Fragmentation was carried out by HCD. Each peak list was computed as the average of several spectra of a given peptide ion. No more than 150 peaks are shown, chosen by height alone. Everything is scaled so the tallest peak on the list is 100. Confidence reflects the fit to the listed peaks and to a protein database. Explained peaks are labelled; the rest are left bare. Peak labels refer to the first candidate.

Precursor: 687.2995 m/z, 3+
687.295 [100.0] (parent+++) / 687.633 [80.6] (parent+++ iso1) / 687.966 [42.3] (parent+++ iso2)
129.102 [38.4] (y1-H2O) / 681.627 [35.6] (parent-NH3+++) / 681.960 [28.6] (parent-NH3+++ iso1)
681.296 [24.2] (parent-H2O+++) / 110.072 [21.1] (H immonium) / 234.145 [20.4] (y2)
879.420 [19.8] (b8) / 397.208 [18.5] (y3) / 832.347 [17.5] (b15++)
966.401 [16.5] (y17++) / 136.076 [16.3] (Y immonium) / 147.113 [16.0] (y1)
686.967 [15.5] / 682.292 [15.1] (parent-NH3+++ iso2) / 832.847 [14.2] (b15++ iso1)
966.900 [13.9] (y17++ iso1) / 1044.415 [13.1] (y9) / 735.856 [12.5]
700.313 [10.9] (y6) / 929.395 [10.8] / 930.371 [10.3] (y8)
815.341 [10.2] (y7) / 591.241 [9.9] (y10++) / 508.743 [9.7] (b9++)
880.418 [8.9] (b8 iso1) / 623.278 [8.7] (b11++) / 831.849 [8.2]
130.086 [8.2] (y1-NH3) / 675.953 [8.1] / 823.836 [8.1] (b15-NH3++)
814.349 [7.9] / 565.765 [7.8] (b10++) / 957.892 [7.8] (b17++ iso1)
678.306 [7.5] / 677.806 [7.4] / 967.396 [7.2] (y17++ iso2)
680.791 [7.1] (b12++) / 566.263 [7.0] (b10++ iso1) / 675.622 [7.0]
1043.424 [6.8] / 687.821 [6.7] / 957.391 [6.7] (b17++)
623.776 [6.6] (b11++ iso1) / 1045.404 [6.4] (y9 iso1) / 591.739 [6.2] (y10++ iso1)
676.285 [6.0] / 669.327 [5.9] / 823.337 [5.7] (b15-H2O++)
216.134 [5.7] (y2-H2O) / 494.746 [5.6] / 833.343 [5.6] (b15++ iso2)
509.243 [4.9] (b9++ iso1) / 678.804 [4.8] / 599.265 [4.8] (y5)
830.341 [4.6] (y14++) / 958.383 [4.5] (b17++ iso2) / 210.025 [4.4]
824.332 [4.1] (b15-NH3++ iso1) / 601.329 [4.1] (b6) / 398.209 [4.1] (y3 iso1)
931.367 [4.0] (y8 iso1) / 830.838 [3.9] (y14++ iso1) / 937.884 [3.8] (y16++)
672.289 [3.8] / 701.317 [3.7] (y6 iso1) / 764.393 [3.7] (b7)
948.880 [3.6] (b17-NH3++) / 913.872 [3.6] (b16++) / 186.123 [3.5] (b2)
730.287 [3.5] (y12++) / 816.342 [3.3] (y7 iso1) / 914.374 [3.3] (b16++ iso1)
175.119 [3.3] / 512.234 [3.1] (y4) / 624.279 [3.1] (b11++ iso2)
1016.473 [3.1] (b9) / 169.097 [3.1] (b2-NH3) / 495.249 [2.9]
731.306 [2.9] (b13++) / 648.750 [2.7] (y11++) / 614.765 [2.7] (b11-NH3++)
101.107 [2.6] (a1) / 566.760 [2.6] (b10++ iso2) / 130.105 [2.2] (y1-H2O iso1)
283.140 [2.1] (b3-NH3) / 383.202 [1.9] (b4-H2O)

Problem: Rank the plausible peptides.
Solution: KGNTSLYDHNDN(+0.98)TSDYSK
Estimated confidence: very strong
Alternatives: none in contention

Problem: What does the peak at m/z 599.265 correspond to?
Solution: Ion: y5. m/z: 599.265. Corresponds to the last 5 residues (SDYSK), charge 1+.

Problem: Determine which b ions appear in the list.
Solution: b2, b6, b7, b8, b9, b10, b11, b12, b13, b15, b16 and b17.

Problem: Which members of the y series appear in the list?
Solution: y1, y2, y3, y4, y5, y6, y7, y8, y9, y10, y11, y12, y14, y16 and y17.